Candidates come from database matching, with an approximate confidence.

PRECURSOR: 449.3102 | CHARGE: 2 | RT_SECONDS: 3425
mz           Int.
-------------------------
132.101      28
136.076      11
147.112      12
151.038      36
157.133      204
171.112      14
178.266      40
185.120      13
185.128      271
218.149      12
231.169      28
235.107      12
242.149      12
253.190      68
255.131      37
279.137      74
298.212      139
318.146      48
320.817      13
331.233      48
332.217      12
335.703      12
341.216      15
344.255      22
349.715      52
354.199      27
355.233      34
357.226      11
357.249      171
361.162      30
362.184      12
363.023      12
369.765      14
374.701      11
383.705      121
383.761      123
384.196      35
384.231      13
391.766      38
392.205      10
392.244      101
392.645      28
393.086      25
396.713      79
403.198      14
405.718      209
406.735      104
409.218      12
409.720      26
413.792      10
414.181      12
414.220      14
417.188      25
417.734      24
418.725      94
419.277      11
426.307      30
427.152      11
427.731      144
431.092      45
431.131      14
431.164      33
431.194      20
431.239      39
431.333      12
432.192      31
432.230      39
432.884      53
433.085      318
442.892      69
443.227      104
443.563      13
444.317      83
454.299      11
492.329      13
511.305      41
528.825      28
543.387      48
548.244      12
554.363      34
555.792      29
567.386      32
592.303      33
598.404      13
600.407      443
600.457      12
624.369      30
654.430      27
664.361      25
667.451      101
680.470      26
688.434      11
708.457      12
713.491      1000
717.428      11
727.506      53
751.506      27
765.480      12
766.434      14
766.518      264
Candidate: ALLGVIKAL (0.50) / ALLGVIIAK (0.40)
The evidence is split between these peptides.
Measured neutral mass: 896.606 Da
Peak annotations, taking the likeliest candidate: 132.101 -> y1, 157.133 -> a2, 171.112 -> int LG, 185.128 -> b2, 298.212 -> b3, 331.233 -> y3, 355.233 -> b4, 357.249 -> y7(2+), 383.761 -> b8(2+), 413.792 -> y8(2+), 426.307 -> y4-H2O, 444.317 -> y4, 454.299 -> b5, 543.387 -> y5, 567.386 -> b6, 600.407 -> y6, 713.491 -> y7, 766.518 -> b8

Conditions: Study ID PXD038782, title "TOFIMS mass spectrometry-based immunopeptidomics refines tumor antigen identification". Origin (species): Homo sapiens. The study implements ion mobility timsTOF mass spectrometry for immunopeptidomics of HLA-presented peptides and compares it with orbitrap-based immunopeptidomics on benign and malignant primary samples of solid tissue and hematological origin. Benign tissue immunopeptidomes were used to build reference databases and to identify tumor antigens. Experimental condition: extract: HLA ligand immunoaffinity purification; method: Orbitrap Fusion Lumos DDA. The analysis was done without digesting the sample with a protease. The fragmentation method was CID.